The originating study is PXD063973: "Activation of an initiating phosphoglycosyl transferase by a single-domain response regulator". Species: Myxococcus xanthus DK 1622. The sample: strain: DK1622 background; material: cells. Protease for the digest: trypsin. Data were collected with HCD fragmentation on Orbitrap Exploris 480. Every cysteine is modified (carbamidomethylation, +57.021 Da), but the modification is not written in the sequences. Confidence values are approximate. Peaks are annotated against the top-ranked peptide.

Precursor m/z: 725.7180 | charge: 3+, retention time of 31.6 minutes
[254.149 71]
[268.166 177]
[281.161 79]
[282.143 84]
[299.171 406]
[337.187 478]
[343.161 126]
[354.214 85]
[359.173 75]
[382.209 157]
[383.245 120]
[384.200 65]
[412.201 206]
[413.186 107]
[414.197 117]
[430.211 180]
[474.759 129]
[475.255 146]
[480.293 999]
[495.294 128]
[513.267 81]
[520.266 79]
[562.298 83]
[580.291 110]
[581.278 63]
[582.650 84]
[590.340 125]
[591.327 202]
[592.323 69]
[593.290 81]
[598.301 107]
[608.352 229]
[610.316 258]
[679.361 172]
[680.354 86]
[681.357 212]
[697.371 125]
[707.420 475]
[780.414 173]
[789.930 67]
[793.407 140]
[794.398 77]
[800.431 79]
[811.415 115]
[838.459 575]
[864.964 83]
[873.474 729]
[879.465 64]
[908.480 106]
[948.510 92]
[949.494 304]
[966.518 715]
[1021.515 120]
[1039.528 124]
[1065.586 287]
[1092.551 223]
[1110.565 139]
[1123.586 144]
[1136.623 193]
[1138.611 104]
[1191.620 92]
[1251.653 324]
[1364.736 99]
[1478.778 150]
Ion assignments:
480.293: y4
608.352: y5 +Q
707.420: y6 +V
354.214: y6(2+)
838.459: y7 +M
966.518: y8 +Q
1065.586: y9 +V
1136.623: y10 +A
1251.653: y11 +D
1364.736: y12 +L
1478.778: y13 +N
873.474: y16(2+) +PAV
299.171: b3 +QLG
430.211: b4 +M
598.301: b6 +PA
697.371: b7 +V
811.415: b8 +N
1039.528: b10 +LD
1110.565: b11 +A
591.327: y5-NH3
949.494: y8-NH3
475.255: y8-NH3(2+)
780.414: y14-H2O(2+)
864.964: y16-NH3(2+)
281.161: b3-H2O
282.143: b3-NH3
412.201: b4-H2O
413.186: b4-NH3
580.291: b6-H2O
581.278: b6-NH3
679.361: b7-H2O
793.407: b8-H2O
1021.515: b10-H2O
1092.551: b11-H2O
1191.620: b12-H2O
268.166: int. PAV
343.161: int. NLD
359.173: int. VQM
382.209: int. PAVN
414.197: int. NLDA
495.294: int. PAVNL
610.316: int. PAVNLD
Plausible peptides:
1. QLGMPAVNLDAVQMVQPHVK (99%)
Modified residues: none
Chemical formula: C95H159N27O27S2
Monoisotopic mass: 2174.1340 Da
Precursor error: -0.8 ppm
Share of listed intensity explained: 79%
Bond coverage: 13 of 19
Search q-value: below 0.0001
From protein: General secretion pathway protein E, N-terminal domain protein (MXAN_4667, Q1D3E0)
Neutral mass: 2174.132 Da
Order taken from the database: Q1-G3, P5-A6, P17-K20